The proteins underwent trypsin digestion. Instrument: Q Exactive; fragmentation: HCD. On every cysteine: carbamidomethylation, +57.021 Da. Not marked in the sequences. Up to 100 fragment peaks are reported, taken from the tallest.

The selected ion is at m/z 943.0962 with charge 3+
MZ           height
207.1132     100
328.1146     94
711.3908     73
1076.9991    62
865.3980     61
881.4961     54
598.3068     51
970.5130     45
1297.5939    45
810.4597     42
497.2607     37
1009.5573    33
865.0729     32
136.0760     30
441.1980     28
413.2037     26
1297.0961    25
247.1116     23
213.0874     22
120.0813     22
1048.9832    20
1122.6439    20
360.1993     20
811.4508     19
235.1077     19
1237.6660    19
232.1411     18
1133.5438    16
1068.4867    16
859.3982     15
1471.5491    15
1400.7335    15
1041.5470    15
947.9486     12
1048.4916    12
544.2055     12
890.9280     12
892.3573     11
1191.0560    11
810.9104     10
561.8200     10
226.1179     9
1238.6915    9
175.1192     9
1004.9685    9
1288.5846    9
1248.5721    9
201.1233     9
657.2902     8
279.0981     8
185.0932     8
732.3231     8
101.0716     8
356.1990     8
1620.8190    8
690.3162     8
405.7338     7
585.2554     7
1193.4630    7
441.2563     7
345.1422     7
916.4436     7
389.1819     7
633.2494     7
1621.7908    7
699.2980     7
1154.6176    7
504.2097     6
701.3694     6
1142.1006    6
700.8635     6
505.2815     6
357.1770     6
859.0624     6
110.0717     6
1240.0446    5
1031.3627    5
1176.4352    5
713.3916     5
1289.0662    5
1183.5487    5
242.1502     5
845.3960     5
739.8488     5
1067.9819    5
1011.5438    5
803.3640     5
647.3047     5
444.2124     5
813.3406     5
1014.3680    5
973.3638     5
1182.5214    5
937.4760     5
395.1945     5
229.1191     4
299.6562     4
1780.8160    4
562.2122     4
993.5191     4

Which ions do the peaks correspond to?
175.1192 [y1 +R], 232.1411 [y2 +G], 360.1993 [y3 +Q], 497.2607 [y4 +H], 598.3068 [y5 +T], 299.6562 [y5^2+], 711.3908 [y6 +L], 356.1990 [y6^2+], 810.4597 [y7 +V], 405.7338 [y7^2+], 881.4961 [y8 +A], 441.2563 [y8^2+], 1009.5573 [y9 +Q], 505.2815 [y9^2+], 1122.6439 [y10 +L], 561.8200 [y10^2+], 1237.6660 [y11 +D], 1400.7335 [y12 +Y], 700.8635 [y12^2+], 1620.8190 [y14 +GY], 810.9104 [y14^2+], 890.9280 [y15^2+ +C], 947.9486 [y16^2+ +N], 1004.9685 [y17^2+ +N], 1048.4916 [y18^2+ +S], 1076.9991 [y19^2+ +G], 1133.5438 [y20^2+ +I], 1191.0560 [y21^2+ +D], 1248.5721 [y22^2+ +D], 1297.0961 [y23^2+ +P], 235.1077 [b2 +SF], 562.2122 [b5 +PDD], 732.3231 [b7 +IG], 1067.9819 [y19-18^2+], 1068.4867 [y19-17^2+], 1240.0446 [y22-17^2+], 1288.5846 [y23-17^2+], 544.2055 [b5-18], 657.2902 [b6-18], 207.1132 [a2], 185.0932 [PD-28 internal], 201.1233 [DI-28 internal], 213.0874 [PD internal], 229.1191 [DI internal], 242.1502 [LQ internal], 279.0981 [YD internal], 328.1146 [PDD internal], 357.1770 [DLQ internal], 441.1980 [PDDI internal], 585.2554 [PDDIGS internal], 101.0716 [Imm-Q], 110.0717 [Imm-H], 120.0813 [Imm-F], 136.0760 [Imm-Y], 701.3694 [y12^2+ M+1], 1297.5939 [y23^2+ M+1]

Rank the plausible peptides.
SFPDDIGSNNCGYYDLQAVLTHQGR
How sure: secure, 99%
Close rivals: none

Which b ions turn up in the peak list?
b2, b5 and b7.

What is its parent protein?
Ubiquitin carboxyl-terminal hydrolase (USP14, A0A8V0XRD1, Gallus gallus), residues 446 to 470.